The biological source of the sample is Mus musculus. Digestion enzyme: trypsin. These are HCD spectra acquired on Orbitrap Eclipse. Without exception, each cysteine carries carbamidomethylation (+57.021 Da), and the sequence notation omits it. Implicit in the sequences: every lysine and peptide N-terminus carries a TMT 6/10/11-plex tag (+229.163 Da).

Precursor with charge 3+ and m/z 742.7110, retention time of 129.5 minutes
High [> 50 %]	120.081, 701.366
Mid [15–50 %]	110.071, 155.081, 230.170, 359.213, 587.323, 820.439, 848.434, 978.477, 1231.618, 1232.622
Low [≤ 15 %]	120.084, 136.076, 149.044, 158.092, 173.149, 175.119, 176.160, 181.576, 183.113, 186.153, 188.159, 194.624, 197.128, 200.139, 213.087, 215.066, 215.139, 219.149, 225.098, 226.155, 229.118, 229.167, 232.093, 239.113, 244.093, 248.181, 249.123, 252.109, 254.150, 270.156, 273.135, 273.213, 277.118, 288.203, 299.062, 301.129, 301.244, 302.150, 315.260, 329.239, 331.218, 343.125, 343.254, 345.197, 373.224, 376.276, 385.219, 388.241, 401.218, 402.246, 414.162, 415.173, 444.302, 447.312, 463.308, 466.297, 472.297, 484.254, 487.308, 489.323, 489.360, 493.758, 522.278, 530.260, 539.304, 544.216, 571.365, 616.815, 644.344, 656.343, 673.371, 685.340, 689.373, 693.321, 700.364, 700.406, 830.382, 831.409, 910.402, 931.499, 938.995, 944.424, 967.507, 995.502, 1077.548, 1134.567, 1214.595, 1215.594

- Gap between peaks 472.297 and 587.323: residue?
  For a gap of 115.026, the match is aspartate (D), with residue mass 115.027.

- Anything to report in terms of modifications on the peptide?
  No.

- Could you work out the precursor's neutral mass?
  2225.111 Da. Working: subtract the proton mass 1.00728 from the m/z, then multiply by 3.

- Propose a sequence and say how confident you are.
  EIDNFFPGVFEYHNIR
Probability: 99%

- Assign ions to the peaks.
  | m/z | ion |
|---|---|
| 110.071 | H immonium |
| 120.081 | F immonium |
| 136.076 | Y immonium |
| 155.081 | int PG |
| 158.092 | y(1)-NH3 |
| 175.119 | y(1) |
| 229.118 | int ID |
| 230.170 | intact tag |
| 249.123 | int FE-CO |
| 252.109 | int HN |
| 254.150 | int PGV |
| 270.156 | y(4)^2 |
| 273.135 | int YH-CO |
| 277.118 | int FE |
| 288.203 | y(2) |
| 301.129 | int YH |
| 302.150 | int FPG |
| 331.218 | a(1) |
| 359.213 | b(1) |
| 385.219 | y(3)-NH3 |
| 401.218 | int FPGV |
| 402.246 | y(3) |
| 415.173 | int YHN |
| 444.302 | a(2) |
| 472.297 | b(2) |
| 522.278 | y(4)-NH3 |
| 530.260 | int PGVFE |
| 539.304 | y(4) |
| 544.216 | int EYHN |
| 587.323 | b(3) |
| 673.371 | a(4) |
| 685.340 | y(5)-NH3 |
| 693.321 | int PGVFEY |
| 701.366 | b(4) |
| 820.439 | a(5) |
| 831.409 | y(6) |
| 848.434 | b(5) |
| 967.507 | a(6) |
| 978.477 | y(7) |
| 995.502 | b(6) |
| 1077.548 | y(8) |
| 1134.567 | y(9) |
| 1214.595 | y(10)-NH3 |
| 1215.594 | y(10)-NH3 13C |
| 1231.618 | y(10) |
| 1232.622 | y(10) 13C |

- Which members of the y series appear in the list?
  y1, y2, y3, y4, y6, y7, y8, y9 and y10.